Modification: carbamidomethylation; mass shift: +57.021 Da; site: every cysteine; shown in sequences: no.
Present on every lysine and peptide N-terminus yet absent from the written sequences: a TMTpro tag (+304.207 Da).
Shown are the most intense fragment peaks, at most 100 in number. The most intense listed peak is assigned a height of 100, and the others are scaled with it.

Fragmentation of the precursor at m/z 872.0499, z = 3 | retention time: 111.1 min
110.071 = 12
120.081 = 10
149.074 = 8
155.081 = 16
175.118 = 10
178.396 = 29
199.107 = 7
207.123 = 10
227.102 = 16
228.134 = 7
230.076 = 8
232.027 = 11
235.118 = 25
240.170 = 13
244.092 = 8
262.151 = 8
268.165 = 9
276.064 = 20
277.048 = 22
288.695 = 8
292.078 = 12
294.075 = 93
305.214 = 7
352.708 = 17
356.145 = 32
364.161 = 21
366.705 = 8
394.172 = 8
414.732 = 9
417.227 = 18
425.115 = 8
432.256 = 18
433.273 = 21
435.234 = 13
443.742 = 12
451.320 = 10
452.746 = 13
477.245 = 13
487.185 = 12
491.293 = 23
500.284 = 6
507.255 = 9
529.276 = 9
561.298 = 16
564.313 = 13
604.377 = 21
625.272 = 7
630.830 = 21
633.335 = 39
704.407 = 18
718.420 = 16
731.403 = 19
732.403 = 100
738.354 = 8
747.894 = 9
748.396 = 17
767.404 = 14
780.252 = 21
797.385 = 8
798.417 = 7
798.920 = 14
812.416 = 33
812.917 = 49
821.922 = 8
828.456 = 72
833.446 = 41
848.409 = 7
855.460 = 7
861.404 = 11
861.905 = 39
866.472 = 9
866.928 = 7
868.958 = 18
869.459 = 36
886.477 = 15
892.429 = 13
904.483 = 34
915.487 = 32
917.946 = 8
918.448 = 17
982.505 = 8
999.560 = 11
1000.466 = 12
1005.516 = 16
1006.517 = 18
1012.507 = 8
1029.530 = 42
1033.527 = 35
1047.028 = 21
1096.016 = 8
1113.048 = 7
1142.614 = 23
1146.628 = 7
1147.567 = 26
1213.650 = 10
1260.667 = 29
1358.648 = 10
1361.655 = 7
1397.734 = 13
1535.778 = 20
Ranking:
1) QMS(ph)VPGIFNPHEIPEEMCD (prob. 98%)
Elemental formula: C103[13C]7H170N25[15N]2O38PS3
Calculated mass: 2613.1275 Da
Precursor mass error: +0.1 ppm
Share of listed intensity explained: 40%
Backbone bonds with an ion: 7 of 18
Taxon: Homo sapiens
Neutral mass: 2613.128 Da
Order not shown by the fragments: S3-N9, P10-E12, P14-E16, C18-D19
Annotated peaks: [(110.071, "immonium H"), (120.081, "immonium F"), (268.165, "int PGI"), (276.064, "y_2-H2O"), (294.075, "y_2"), (305.214, "whole tag"), (356.145, "int PEE"), (364.161, "int PHE"), (425.115, "y_3"), (433.273, "b_1"), (477.245, "int PHEI"), (487.185, "int PEEM"), (529.276, "int PGIFN"), (564.313, "b_2"), (633.335, "b_3-H3PO4"), (732.403, "b_4-H3PO4"), (747.894, "b_11-H3PO4++"), (748.396, "b_11-H3PO4++ iso1"), (780.252, "y_6"), (812.416, "b_12-H3PO4++"), (812.917, "b_12-H3PO4++ iso1"), (861.404, "b_12++"), (868.958, "b_13-H3PO4++"), (869.459, "b_13-H3PO4++ iso1"), (886.477, "b_6-H3PO4"), (917.946, "b_13++"), (918.448, "b_13++ iso1"), (999.560, "b_7-H3PO4"), (1146.628, "b_8-H3PO4"), (1260.667, "b_9-H3PO4"), (1358.648, "b_9")]

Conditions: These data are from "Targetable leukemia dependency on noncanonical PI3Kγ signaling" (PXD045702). Organism: Homo sapiens. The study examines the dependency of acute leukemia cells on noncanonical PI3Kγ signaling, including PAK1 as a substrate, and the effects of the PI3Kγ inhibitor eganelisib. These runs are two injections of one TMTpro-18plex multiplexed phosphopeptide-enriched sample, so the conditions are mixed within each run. The sample: extract: phosphopeptide enrichment (Fe-NTA). The peptides result from digestion with trypsin. The instrument in this experiment was Orbitrap Fusion Lumos; ions were fragmented by HCD.